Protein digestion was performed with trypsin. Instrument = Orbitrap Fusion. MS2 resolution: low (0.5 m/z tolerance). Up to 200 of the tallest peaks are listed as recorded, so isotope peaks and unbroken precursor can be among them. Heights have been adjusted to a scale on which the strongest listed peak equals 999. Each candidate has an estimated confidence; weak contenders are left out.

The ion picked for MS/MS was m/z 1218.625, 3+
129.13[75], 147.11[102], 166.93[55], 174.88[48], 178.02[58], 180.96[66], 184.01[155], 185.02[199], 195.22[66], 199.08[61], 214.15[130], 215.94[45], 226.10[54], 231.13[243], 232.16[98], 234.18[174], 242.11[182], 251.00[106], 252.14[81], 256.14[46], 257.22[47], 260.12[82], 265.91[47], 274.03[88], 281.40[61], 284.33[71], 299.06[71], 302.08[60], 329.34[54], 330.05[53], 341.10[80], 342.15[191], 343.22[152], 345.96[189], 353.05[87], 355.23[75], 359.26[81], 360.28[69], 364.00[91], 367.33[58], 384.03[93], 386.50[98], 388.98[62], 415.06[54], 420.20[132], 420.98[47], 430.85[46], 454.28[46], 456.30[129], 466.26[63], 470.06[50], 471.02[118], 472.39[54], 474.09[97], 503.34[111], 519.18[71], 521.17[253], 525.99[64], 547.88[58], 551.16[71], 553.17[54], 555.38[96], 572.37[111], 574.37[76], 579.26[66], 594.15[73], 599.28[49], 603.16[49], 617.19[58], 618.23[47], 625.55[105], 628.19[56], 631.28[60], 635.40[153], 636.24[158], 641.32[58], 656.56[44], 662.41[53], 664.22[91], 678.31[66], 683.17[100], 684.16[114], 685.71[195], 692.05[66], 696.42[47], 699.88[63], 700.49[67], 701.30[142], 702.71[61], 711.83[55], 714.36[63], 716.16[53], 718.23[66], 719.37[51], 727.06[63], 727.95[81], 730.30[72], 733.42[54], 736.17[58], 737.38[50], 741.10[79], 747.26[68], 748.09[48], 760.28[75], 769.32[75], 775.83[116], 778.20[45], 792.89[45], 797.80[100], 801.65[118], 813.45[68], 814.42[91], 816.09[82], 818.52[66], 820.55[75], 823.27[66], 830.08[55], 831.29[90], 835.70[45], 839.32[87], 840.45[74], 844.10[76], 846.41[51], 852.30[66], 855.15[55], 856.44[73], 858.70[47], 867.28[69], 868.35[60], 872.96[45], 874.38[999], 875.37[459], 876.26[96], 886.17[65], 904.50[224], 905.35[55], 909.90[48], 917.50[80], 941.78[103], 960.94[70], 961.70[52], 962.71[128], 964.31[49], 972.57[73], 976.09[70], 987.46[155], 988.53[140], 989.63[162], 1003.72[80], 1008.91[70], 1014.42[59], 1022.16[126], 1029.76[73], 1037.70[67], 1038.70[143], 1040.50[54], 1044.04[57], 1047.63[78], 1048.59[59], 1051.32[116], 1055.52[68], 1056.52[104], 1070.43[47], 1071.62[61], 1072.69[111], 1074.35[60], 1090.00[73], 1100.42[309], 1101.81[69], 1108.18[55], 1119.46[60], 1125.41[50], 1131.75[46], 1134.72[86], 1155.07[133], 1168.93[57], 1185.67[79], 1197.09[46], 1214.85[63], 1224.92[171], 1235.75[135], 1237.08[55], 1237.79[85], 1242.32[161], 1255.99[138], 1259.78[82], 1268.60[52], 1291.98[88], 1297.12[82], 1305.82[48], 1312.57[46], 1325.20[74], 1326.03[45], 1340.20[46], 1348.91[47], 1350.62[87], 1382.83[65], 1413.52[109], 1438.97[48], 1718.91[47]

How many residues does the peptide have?
The peptide is 32 residues long.

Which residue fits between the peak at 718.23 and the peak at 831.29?
The gap amounts to 113.06; the matching residue is leucine or isoleucine (L/I) at residue mass 113.08.

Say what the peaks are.
147.11  y1
234.18  y2
420.20  y4
521.17  y5
635.40  y6
874.38  y9
987.46  y10
1100.42  y11
1237.79  y12
904.50  y17++
1155.07  y21++
1291.98  y23++
1056.52  y28+++
260.12  b2
359.26  b3
718.23  b6
831.29  b7
1072.69  b9
1185.67  b10
242.11  b2-H2O
342.15  b3-NH3
701.30  b6-NH3
814.42  b7-NH3
1022.16  b17-H2O++
875.37  y9 isotope

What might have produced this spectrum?
QMVETELKLIC(cam)C(cam)DILDVLDKHLIPAANTGESK, probability 99%

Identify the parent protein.
14-3-3 protein epsilon (Ywhae, P62260), residues 87 to 118.

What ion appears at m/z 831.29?
Identity of m/z 831.29: b7 - the first 7 residues (QMVETEL), charge 1+.

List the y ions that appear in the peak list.
y1, y2, y4, y5, y6, y9, y10, y11, y12, y17, y21, y23 and y28.